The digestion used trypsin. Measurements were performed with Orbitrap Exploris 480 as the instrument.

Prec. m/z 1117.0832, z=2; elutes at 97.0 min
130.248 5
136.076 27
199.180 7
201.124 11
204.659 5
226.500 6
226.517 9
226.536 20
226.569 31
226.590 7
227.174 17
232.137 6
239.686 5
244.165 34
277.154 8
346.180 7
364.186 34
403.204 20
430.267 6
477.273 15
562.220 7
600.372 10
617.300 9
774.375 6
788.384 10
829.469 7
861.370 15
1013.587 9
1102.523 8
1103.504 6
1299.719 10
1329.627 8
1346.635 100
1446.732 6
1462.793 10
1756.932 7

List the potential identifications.
SLYIMYYNATALSAAGISVPK - 0.99

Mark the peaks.
b3 at 364.186, y2 at 244.165, imm Y at 136.076, b4 at 477.273, b2 at 201.124, y15 at 1462.793, y6 at 600.372, y14 at 1299.719, y9 at 829.469, b3-H2O at 346.180, y4 at 430.267

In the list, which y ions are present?
y2, y4, y6, y9, y14 and y15.

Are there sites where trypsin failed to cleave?
No missed cleavages.

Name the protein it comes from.
ABC transporter substrate-binding protein (ENT77_03135, A0A7C4GD50, Fervidobacterium thailandense), residues 140 to 160 (not unique: other genes encoding it, 1).